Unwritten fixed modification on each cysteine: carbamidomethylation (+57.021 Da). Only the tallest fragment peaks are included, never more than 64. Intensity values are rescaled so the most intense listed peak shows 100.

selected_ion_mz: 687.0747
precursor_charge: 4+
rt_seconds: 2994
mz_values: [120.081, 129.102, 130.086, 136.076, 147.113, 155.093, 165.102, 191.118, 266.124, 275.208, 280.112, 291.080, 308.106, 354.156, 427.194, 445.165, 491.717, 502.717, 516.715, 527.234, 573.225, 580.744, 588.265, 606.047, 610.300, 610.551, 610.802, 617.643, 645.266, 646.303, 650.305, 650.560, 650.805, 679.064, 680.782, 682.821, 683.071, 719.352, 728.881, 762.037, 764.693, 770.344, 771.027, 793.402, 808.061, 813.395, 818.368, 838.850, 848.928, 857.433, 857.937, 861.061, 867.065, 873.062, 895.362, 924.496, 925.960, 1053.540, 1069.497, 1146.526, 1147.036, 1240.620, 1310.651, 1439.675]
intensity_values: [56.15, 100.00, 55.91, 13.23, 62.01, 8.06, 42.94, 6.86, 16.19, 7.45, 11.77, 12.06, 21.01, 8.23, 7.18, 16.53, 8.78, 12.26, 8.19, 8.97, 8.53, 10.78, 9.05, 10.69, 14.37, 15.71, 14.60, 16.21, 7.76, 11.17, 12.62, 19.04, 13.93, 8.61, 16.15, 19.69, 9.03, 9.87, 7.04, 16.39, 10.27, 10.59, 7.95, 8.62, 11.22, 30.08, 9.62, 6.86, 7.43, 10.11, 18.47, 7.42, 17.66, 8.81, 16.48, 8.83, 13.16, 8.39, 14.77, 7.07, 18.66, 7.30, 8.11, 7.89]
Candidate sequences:
1) FCHQQGHHQEAWEIERFSYKK (secure)
Chemical formula: C123H173N37O34S
Error: +1.1 ppm
Matched intensity: 67%
Bonds covered: 11 of 20
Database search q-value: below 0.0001
Source protein: Remodeling and spacing factor 1-like (LOC113497447, A0A7E5VXF6)
Protein positions: 80-100
Organism: Trichoplusia ni
Observed mass: 2744.270 Da
Assigned peaks:
120.081: immonium F
129.102: y1-H2O+
130.086: y1-NH3+
136.076: immonium Y
147.113: y1+
266.124: HQ internal
275.208: y2+
280.112: a2+
308.106: b2+
445.165: b3+
516.715: b8++
573.225: b4+
580.744: b9++
610.300: y19++++
610.551: y19++++ M+1
610.802: y19++++ M+2
617.643: y14+++
645.266: b10++
650.305: y20++++
650.560: y20++++ M+1
650.805: y20++++ M+2
680.782: b11++
682.821: precursor-NH3++++
683.071: precursor-NH3++++ M+1
728.881: y11++
793.402: y12++
813.395: y19+++
848.928: y13-NH3++
857.433: y13++
857.937: y13++ M+1
867.065: b20+++
895.362: b7+
925.960: y14++

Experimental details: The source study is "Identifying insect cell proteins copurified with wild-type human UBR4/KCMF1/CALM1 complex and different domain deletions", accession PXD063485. Organism(s): Trichoplusia ni. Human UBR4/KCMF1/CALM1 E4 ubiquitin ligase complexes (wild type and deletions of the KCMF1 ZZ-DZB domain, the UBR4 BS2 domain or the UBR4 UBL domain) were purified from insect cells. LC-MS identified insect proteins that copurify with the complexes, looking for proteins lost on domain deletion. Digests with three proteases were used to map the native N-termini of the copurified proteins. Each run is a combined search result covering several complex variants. The sample: strain: High Five cells; material: purified recombinant human UBR4/KCMF1/CALM1 complex with copurified insect proteins; extract: HisTrap affinity and size-exclusion purification. Digest: trypsin. Run on Orbitrap Exploris 480, fragmented with HCD.